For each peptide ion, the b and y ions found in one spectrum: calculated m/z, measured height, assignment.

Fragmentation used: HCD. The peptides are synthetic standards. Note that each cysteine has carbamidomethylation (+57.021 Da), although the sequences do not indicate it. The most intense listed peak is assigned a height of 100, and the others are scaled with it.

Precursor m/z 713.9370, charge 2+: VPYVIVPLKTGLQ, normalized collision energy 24
```text
[147.076 7] = y1
[197.128 12] = b2
[260.160 1] = y2
[317.182 1] = y3
[360.192 32] = b3
[378.734 2] = y7++
[418.230 2] = y4
[459.260 39] = b4
[546.325 4] = y5
[572.344 54] = b5
[584.360 1] = b11++
[615.876 2] = y11++
[640.902 1] = b12++
[659.409 2] = y6
[664.403 23] = y12++
[671.413 65] = b6
[756.461 100] = y7
[855.530 40] = y8
[881.549 3] = b8
[968.614 37] = y9
[1009.644 2] = b9
[1067.682 14] = y10
[1110.692 1] = b10
[1167.714 1] = b11
[1230.746 13] = y11
[1280.798 7] = b12
[1327.798 1] = y12
```

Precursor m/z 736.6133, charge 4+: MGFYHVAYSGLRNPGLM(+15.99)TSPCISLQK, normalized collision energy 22
```text
[147.113 3] = y1
[189.069 1] = b2
[275.171 2] = y2
[336.138 1] = b3
[368.168 1] = b6++
[388.255 1] = y3
[403.686 1] = b7++
[423.231 50] = y7++
[466.747 9] = y8++
[475.287 7] = y4
[485.218 1] = b8++
[517.271 3] = y9++
[528.734 1] = b9++
[550.933 5] = b15+++
[557.245 1] = b10++
[588.372 3] = y5
[588.628 5] = b16+++
[590.789 8] = y10++
[613.787 1] = b11++
[636.260 1] = b5
[637.640 29] = b17+++
[647.331 1] = y11++
[671.322 10] = b18+++
[691.837 3] = b12++
[700.333 4] = b19+++
[724.368 3] = y13++
[735.328 3] = b6
[737.042 19] = y20+++
[748.402 5] = y6
[748.859 15] = b13++
[781.389 1] = y14++
[797.385 1] = b14++
[806.365 2] = b7
[825.896 18] = b15++
[845.455 100] = y7
[859.440 2] = y15++
[882.438 42] = b16++
[890.427 1] = b24+++
[932.487 10] = y8
[938.135 3] = y25+++
[944.493 1] = y17++
[955.956 14] = b17++
[969.429 1] = b8
[988.009 1] = y18++
[1006.479 5] = b18++
[1033.535 11] = y9
[1049.995 9] = b19++
[1056.461 1] = b9
[1069.540 1] = y19++
[1178.537 1] = b21++
[1180.570 1] = y10
```

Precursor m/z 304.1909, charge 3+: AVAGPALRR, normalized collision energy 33
```text
[171.113 23] = b2
[175.119 76] = y1
[222.656 2] = y3++
[258.174 3] = y4++
[306.701 55] = y5++
[331.220 3] = y2
[335.211 81] = y6++
[370.730 100] = y7++
[420.264 7] = y8++
[444.304 8] = y3
[515.341 13] = y4
[612.394 6] = y5
[669.415 5] = y6
[740.453 2] = y7
```

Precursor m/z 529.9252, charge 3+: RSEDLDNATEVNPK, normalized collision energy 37
```text
[147.113 9] = y1
[244.140 3] = b2
[244.166 59] = y2
[244.609 1] = b4++
[344.187 1] = y6++
[358.208 22] = y3
[373.183 11] = b3
[451.204 4] = b8++
[457.277 22] = y4
[488.210 100] = b4
[586.320 27] = y5
[601.294 33] = b5
[687.367 34] = y6
[716.321 65] = b6
[716.334 65] = y13++
[758.404 7] = y7
[830.364 33] = b7
[872.447 3] = y8
[901.401 5] = b8
[1002.449 1] = b9
[1131.491 1] = b10
```

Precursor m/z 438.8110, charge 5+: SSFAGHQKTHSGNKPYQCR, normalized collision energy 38
```text
[175.071 10] = b2
[175.119 12] = y1
[335.150 8] = y2
[362.166 18] = y5++
[416.196 5] = y10+++
[426.213 2] = y6++
[463.208 26] = y3
[535.263 2] = y13+++
[555.261 8] = y9++
[599.957 3] = y15+++
[623.791 5] = y10++
[626.271 37] = y4
[674.315 5] = y11++
[723.324 100] = y5
[738.362 6] = y12++
[851.419 4] = y6
[965.462 4] = y7
[1022.484 6] = y8
[1109.516 7] = y9
```

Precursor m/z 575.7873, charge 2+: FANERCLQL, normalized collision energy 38
```text
[132.102 50] = y1
[219.113 54] = b2
[260.160 8] = y2
[333.156 10] = b3
[389.669 8] = b6++
[618.299 35] = b5
[689.376 27] = y5
[778.330 67] = b6
[818.419 21] = y6
[891.414 43] = b7
[932.462 100] = y7
[1003.499 57] = y8
[1019.473 18] = b8
```

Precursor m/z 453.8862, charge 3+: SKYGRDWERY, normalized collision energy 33
```text
[182.081 3] = y1
[216.134 3] = b2
[338.182 3] = y2
[354.177 1] = b6++
[379.198 1] = b3
[462.720 1] = y6++
[467.225 2] = y3
[491.230 58] = y7++
[572.762 100] = y8++
[636.810 6] = y9++
[653.304 6] = y4
[768.331 3] = y5
```

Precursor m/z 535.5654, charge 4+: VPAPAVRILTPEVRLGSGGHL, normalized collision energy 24
```text
[132.102 11] = y1
[197.128 11] = b2
[268.166 6] = b3
[269.161 1] = y2
[448.259 14] = y9++
[535.324 100] = b6
[535.646 30] = y15+++
[561.307 3] = y11++
[592.348 3] = y17+++
[611.831 1] = y12++
[622.872 5] = b12++
[624.367 1] = b19+++
[624.699 74] = y18+++
[648.378 61] = y19+++
[670.053 5] = b20+++
[680.729 85] = y20+++
[936.544 2] = y18++
```

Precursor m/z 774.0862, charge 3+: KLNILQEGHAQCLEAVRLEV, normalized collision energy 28
```text
[118.086 53] = y1
[242.186 29] = b2
[517.293 59] = b9++
[552.812 37] = b10++
[616.841 43] = b11++
[686.420 38] = y6
[696.856 57] = b12++
[741.380 96] = y13++
[805.901 30] = y14++
[815.462 50] = y7
[817.920 30] = b14++
[896.520 28] = b8
[926.473 99] = y16++
[928.546 40] = y8
[1037.565 50] = b18++
[1040.036 100] = y18++
[1088.577 55] = y9
[1096.578 96] = y19++
[1216.635 30] = y10
```

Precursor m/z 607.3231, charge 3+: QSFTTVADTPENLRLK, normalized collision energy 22
```text
[147.113 2] = y1
[216.098 14] = b2
[322.216 2] = y5++
[363.166 2] = b3
[435.264 14] = y7++
[464.214 1] = b4
[485.788 27] = y8++
[543.301 14] = y9++
[578.820 98] = y10++
[628.354 91] = y11++
[678.878 100] = y12++
[729.402 63] = y13++
[802.936 49] = y14++
[837.428 2] = b15++
[846.452 16] = y15++
[869.520 8] = y7
```

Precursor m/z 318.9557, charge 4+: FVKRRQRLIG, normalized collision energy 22
```text
[247.144 1] = b2
[300.195 2] = y7+++
[324.539 1] = b7+++
[342.893 21] = y8+++
[362.233 3] = b8+++
[375.916 100] = y9+++
[399.928 1] = b9+++
[586.367 1] = y5
```